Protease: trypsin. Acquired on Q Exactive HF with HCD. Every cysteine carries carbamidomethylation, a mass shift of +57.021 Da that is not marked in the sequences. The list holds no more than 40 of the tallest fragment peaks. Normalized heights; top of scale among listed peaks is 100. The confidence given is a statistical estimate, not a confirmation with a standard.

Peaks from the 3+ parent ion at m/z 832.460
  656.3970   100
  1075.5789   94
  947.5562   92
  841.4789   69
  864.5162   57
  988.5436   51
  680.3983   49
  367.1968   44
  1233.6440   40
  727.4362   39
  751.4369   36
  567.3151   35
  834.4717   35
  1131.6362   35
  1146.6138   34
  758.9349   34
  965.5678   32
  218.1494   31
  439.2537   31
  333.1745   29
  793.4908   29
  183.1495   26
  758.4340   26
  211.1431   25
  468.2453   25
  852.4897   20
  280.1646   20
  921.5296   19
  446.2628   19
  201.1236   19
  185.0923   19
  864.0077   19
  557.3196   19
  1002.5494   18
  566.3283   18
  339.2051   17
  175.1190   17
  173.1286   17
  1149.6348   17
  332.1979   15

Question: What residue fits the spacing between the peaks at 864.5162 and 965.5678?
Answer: Between the peaks lies a gap of 101.0516, matching threonine (T), for which the residue mass is 101.0477.

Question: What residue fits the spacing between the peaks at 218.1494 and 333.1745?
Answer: The two peaks differ by 115.0251; this matches aspartate (D), residue mass 115.0269.

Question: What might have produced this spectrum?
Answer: {"IPLQEVLATPSLSASFNAPLLDAK": "99%"}

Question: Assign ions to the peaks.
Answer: 183.1495 = a2 | 185.0923 = internal PS | 201.1236 = y2-NH3 | 211.1431 = b2 | 218.1494 = y2 | 333.1745 = y3 | 339.2051 = internal PLQ | 439.2537 = internal PLLD | 446.2628 = y4 | 468.2453 = internal PLQE | 567.3151 = internal PLQEV | 656.3970 = y6 | 680.3983 = b6 | 727.4362 = y7 | 793.4908 = b7 | 841.4789 = y8 | 864.5162 = b8 | 947.5562 = b9-H2O | 965.5678 = b9 | 988.5436 = y9 | 1075.5789 = y10 | 1131.6362 = b11-H2O | 1146.6138 = y11 | 1149.6348 = b11 | 1233.6440 = y12

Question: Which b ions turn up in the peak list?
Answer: b2, b6, b7, b8, b9 and b11.

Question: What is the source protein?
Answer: Dysferlin (Dysf, Q9ESD7), residues 86 to 109.

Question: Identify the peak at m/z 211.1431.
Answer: The ion observed at m/z 211.1431 is b2. It represents the first 2 residues (IP), charge 1+.